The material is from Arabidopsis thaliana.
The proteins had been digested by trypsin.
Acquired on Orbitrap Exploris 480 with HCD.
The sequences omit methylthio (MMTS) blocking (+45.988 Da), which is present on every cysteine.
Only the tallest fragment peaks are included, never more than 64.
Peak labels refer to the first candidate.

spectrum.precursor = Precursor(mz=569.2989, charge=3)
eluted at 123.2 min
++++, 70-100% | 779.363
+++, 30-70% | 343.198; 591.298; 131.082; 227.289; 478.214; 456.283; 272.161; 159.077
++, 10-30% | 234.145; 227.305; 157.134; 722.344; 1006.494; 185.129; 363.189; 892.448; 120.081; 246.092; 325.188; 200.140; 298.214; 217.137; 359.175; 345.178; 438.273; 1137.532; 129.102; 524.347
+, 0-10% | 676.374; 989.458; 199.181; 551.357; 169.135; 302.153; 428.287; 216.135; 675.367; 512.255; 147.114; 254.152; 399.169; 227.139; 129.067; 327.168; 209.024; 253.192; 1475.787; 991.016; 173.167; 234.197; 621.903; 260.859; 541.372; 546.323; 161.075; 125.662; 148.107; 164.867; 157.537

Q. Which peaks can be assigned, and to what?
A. y1 +K at 147.114 | y2 +S at 234.145 | y3 +E at 363.189 | y4 +D at 478.214 | y5 +I at 591.298 | y6 +M at 722.344 | y7 +G at 779.363 | y8 +L at 892.448 | y9 +N at 1006.494 | y10 +M at 1137.532 | b2 +SA at 159.077 | b3 +L at 272.161 | b4 +A at 343.198 | b5 +I at 456.283 | y1-H2O at 129.102 | y2-H2O at 216.135 | y3-H2O at 345.178 | y9-NH3 at 989.458 | b3-H2O at 254.152 | b4-H2O at 325.188 | b5-H2O at 438.273 | b6-H2O at 551.357 | a2 at 131.082 | a5 at 428.287 | int(AL-CO) at 157.134 | int(AL) at 185.129 | int(MN) at 246.092 | int(LAI) at 298.214 | int(LGM) at 302.153 | int(LMN) at 359.175

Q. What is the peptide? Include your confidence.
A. SALAILMNLGMIDESK - high

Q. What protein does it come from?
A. Methylenetetrahydrofolate reductase (NADH) 2 (MTHFR2, O80585), residues 292 to 307 (not unique: other genes encoding it, 3).

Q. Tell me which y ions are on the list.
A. y1, y2, y3, y4, y5, y6, y7, y8, y9 and y10.

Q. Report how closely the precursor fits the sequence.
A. Theory gives m/z 569.3003; the error is then -2.4 ppm.

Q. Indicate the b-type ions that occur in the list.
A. b2, b3, b4 and b5.